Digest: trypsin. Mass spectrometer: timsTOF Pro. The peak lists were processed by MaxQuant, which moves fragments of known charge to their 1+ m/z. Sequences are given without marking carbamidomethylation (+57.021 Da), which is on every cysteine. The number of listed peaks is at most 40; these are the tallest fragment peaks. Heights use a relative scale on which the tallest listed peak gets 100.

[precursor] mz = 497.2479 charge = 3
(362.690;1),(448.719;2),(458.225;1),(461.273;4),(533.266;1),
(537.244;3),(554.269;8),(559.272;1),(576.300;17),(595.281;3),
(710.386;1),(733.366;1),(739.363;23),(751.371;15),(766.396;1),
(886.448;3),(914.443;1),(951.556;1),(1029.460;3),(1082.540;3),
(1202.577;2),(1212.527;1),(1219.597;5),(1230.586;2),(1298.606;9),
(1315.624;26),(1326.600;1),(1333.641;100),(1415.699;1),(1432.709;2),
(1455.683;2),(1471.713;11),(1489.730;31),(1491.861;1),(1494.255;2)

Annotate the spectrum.
1333.64 y10; 1489.73 prec; 1315.62 y10-H2O; 739.36 y6; 576.30 y5; 751.37 b6; 1219.60 y9; 461.27 y4; 1082.54 y8; 886.45 a7; 537.24 b5; 595.28 NHEK[+86.0368] internal; 1029.46 b8; 1432.71 y11; 1202.58 y9-NH3; 448.72 b7-H2O++; 1212.53 b10-H2O; 559.27 y5-NH3; 914.44 b7; 733.37 b6-H2O; 1326.60 b11-NH3

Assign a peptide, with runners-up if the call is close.
1. GVNHEK[+86.0368]YDNSLK	probable, 90%

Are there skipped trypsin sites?
The peptide contains none.

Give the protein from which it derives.
Glyceraldehyde-3-phosphate dehydrogenase (Gapdh, P16858), residues 132 to 143 (other genes whose proteins hold it: 3).

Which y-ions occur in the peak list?
y4, y5, y6, y8, y9, y10 and y11.

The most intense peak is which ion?
It is y10 at m/z 1333.641: the last 10 residues (NHEKYDNSLK), charge 1+.